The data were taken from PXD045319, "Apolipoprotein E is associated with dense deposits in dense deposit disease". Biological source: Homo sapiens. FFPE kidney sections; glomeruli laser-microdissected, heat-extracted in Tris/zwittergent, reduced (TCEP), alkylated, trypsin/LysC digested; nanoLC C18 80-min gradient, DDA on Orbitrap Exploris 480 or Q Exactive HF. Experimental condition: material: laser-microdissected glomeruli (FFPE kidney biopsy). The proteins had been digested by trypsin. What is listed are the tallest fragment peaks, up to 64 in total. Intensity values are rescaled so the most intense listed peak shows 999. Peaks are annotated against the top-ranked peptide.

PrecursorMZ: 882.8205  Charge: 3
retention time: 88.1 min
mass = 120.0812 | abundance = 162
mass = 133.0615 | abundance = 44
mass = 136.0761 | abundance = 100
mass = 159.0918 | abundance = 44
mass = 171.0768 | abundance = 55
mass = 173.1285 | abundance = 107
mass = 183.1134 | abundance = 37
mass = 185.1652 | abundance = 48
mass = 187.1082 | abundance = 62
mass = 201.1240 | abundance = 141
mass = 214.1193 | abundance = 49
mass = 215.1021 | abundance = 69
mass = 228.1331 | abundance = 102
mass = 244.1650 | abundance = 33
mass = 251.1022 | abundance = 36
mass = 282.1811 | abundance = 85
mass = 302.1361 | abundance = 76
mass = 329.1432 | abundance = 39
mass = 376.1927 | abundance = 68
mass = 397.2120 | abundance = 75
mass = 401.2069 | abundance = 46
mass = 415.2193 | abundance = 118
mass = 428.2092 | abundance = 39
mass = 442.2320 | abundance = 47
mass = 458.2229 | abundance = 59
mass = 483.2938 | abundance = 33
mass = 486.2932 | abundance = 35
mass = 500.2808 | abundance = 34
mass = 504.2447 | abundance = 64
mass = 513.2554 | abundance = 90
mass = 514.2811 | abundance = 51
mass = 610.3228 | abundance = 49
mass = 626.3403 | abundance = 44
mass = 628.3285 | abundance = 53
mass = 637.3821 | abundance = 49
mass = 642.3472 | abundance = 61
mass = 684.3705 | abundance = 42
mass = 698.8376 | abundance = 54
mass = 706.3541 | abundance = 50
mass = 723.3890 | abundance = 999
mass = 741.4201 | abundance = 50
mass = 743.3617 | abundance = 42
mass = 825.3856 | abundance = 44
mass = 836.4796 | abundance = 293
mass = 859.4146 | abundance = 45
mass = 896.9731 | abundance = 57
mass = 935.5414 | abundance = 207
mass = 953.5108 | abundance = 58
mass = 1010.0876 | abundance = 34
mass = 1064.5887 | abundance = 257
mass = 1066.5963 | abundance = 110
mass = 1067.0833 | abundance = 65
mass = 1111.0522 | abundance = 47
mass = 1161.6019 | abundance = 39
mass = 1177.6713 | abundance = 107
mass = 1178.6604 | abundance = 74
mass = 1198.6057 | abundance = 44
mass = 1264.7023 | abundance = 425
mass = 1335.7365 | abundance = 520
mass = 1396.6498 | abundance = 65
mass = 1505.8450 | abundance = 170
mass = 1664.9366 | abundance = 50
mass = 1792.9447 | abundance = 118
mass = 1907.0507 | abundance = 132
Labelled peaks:
376.1927: y3 +NSR
513.2554: y4 +H
626.3403: y5 +L
723.3890: y6 +P
836.4796: y7 +L
935.5414: y8 +V
1064.5887: y9 +E
1177.6713: y10 +L
1264.7023: y11 +S
1335.7365: y12 +A
1505.8450: y14 +GI
1792.9447: y17 +ESA
896.9731: y17++
953.5108: y18++ +L
1067.0833: y20++ +NI
201.1240: b2 +LS
415.2193: b4 +VD
514.2811: b5 +V
628.3285: b6 +N
741.4201: b7 +I
706.3541: y6-NH3
183.1134: b2-H2O
282.1811: b3-H2O
397.2120: b4-H2O
610.3228: b6-H2O
1907.0507: b19-NH3
173.1285: a2
486.2932: a5
187.1082: int SV
214.1193: int VN
215.1021: int VD
228.1331: int NI
302.1361: int SVD
329.1432: int DVN
442.2320: int DVNI
Ranked matches:
  LSVDVNILESAGIASLEVLPLHNSR [99%]
Modified residues: none; Molecular formula: C116H196N32O38; Theoretical neutral mass: 2645.4388 Da; Bonds covered: 17 of 24; Source protein: Inter-alpha-trypsin inhibitor heavy chain H5 (ITIH5, Q86UX2); Protein positions: 185-209; Protein's organism: Homo sapiens; Order taken from the database: L1-S2, V3-D4, E9-A11, G12-I13, N23-R25